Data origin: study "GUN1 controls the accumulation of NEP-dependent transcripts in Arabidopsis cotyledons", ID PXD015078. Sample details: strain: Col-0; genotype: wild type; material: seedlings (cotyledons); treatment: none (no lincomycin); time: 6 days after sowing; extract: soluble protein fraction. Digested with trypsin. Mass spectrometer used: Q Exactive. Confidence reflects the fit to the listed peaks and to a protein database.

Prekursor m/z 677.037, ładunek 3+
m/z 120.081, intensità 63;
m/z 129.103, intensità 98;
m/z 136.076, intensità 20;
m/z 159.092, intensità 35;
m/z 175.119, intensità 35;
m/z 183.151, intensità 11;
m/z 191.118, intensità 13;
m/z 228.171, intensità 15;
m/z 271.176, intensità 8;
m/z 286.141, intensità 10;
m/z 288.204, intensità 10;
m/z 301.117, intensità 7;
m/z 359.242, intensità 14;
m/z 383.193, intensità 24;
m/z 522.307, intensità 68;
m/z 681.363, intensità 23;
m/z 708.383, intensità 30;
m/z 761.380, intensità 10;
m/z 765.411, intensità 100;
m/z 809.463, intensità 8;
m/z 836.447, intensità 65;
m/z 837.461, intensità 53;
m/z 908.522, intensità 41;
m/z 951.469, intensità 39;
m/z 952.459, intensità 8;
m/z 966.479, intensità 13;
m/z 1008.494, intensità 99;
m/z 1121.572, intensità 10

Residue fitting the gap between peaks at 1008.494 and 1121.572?
The separation is 113.078, consistent with leucine or isoleucine (L/I) at residue mass 113.084.

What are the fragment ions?
175.119 = y1 +R, 288.204 = y2 +I, 359.242 = y3 +A, 522.307 = y4 +Y, 708.383 = y5 +W, 765.411 = y6 +G, 836.447 = y7 +A, 951.469 = y8 +D, 1008.494 = y9 +G, 1121.572 = y10 +L, 228.171 = b2 +VK, 908.522 = b10, 271.176 = y2-NH3, 286.141 = internal GLD, 301.117 = internal GDAG, 383.193 = internal PGLD, 136.076 = immonium Y, 159.092 = immonium W

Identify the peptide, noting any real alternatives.
VKPGLDGLGALGDAGWYAIR (firm)

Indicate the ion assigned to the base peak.
Ion: y6. m/z: 765.411. Corresponds to the last 6 residues (GWYAIR), charge 1+.

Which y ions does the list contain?
y1, y2, y3, y4, y5, y6, y7, y8, y9 and y10.